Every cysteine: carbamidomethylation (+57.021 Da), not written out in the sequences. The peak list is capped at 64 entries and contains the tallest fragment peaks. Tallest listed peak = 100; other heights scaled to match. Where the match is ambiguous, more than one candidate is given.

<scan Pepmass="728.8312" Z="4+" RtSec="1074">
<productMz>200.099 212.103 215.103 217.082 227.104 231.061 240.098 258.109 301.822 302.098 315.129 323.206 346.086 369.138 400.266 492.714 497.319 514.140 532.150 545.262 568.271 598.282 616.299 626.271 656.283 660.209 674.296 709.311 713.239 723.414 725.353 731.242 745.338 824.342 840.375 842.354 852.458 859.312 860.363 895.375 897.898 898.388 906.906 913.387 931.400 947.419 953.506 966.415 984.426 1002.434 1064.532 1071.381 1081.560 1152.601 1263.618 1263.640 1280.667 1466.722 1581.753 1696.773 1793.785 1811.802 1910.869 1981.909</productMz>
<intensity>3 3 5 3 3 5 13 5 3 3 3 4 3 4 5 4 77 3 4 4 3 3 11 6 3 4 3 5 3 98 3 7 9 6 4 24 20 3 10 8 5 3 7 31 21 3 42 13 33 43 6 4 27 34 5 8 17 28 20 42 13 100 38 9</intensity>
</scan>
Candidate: EQEKETDAAVDDDGEQAQTEPEPPKR (prob. 99%)
Modified residues: none
Theoretical neutral mass: 2911.2955 Da
Precursor error: +0.1 ppm
Cleavages seen: 17 of 25
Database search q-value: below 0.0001
Source protein: Uncharacterized protein (SMACR_03470, A0A8S8ZVP4)
Position in protein: 1592-1617
Precursor neutral mass: 2911.296 Da
Order not shown by the fragments: E1-Q2, E3-T6, G14-E15, P21-E22, P24-R26
Ions assigned:
400.266 y3
497.319 y4
723.414 y6
852.458 y7
953.506 y8
1081.560 y9
1152.601 y10
1280.667 y11
1466.722 y13
1581.753 y14
1696.773 y15
1811.802 y16
1910.869 y17
1981.909 y18
258.109 b2
745.338 b6
860.363 b7
931.400 b8
1002.434 b9
1064.532 y9-NH3
1263.640 y11-NH3
725.353 y13-NH3++
840.375 y15-NH3++
1793.785 y16-H2O
897.898 y16-NH3++
947.419 y17-NH3++
240.098 b2-H2O
369.138 b3-H2O
842.354 b7-H2O
984.426 b9-H2O
492.714 b9-H2O++
215.103 int. VD
217.082 int. TD
227.104 int. EP
231.061 int. DD
302.098 int. DGE
315.129 int. GEQ
323.206 int. PPK
346.086 int. DDD

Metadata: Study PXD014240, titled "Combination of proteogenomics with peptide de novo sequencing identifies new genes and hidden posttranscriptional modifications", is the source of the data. Sample organism: Sordaria macrospora. Proteolytic enzyme: trypsin.